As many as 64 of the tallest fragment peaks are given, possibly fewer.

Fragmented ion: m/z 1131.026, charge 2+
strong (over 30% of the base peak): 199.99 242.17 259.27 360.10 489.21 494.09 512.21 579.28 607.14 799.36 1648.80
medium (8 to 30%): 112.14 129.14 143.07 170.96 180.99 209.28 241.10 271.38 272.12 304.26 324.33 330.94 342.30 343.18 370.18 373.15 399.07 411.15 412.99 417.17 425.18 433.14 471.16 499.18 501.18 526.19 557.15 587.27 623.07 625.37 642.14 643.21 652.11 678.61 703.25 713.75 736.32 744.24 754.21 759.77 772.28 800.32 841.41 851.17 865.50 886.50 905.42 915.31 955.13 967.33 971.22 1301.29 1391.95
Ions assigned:
  272.12 y2 +PR
  652.11 y5 +GYC[Carbamidomethyl]
  799.36 y6 +F
  971.22 y8 +GD
  759.77 y12^2+
  170.96 b2 +GI
  242.17 b3 +A
  370.18 b4 +Q
  501.18 b5 +M
  1648.80 b15-H2O
  143.07 a2
  342.30 a4
  800.32 y6 isotope
Best match: GIAQMLEKYQQGDFGYC[Carbamidomethyl]PR
How sure: 98%
Lower-ranked matches: none
Modified residues: carbamidomethylation on C17; Explained intensity: 24%; Bonds covered: 9 of 18; Observed mass: 2260.037 Da; Residues the ladder does not order: G1-I2, L6-E7, K8-Q11, G12-D13, G15-C17, P18-R19

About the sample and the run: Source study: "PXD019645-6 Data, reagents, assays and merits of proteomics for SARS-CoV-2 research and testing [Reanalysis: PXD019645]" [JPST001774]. The proteins underwent trypsin digestion. The mass spectrometer was Orbitrap Fusion Lumos. Low-resolution MS/MS; allow 0.5 m/z on fragment masses.